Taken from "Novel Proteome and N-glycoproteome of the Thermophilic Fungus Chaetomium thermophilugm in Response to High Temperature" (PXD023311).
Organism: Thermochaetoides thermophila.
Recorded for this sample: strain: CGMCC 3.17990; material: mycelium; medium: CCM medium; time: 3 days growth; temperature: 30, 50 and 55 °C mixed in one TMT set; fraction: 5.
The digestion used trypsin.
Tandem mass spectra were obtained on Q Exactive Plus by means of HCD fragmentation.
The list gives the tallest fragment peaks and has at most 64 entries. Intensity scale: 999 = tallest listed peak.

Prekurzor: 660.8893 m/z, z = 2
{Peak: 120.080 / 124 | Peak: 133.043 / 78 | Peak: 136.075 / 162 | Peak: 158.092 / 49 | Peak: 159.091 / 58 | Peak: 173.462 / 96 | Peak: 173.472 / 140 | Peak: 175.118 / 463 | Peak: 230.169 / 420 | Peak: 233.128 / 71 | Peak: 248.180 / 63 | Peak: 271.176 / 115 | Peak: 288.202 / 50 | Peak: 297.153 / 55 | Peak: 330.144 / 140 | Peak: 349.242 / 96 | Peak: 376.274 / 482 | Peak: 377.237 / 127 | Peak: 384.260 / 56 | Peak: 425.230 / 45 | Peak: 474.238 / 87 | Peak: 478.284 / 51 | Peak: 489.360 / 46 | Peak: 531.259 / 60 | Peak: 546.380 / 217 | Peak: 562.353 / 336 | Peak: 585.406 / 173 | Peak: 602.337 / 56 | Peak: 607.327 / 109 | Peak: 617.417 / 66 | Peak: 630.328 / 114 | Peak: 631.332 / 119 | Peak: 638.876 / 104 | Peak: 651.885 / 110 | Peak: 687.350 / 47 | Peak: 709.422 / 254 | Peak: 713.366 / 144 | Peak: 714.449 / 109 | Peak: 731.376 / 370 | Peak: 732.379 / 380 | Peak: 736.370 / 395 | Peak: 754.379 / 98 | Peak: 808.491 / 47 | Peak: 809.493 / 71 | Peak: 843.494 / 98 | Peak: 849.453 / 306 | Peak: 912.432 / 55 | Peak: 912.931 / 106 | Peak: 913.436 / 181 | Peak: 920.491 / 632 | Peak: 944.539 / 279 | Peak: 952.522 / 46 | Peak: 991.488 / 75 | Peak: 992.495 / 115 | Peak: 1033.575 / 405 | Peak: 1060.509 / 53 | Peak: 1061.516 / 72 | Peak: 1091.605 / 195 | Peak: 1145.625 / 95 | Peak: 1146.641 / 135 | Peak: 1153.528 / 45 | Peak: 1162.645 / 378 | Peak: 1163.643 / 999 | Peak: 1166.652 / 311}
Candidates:
#1 (+229.16)-FTEELALLR (prob. 0.99)
Modified residues: a TMT 6/10/11-plex tag on the N-terminus
Calculated mass: 1319.7652 Da
Matched intensity: 38%
Bond coverage: 8 of 8
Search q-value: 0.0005
Organism: Chaetomium thermophilum
Measured neutral mass: 1319.764 Da
Assigned peaks:
Imm-F	120.080
y_1-NH3	158.092
y_1	175.118
intact tag	230.169
y_2-NH3	271.176
y_2	288.202
a_1	349.242
b_1	377.237
y_3-NH3	384.260
b_2	478.284
y_5	585.406
b_3	607.327
precursor-H2O++	651.885
y_6	714.449
b_4	736.370
y_7	843.494
b_5	849.453
b_6	920.491
y_8	944.539
b_7	1033.575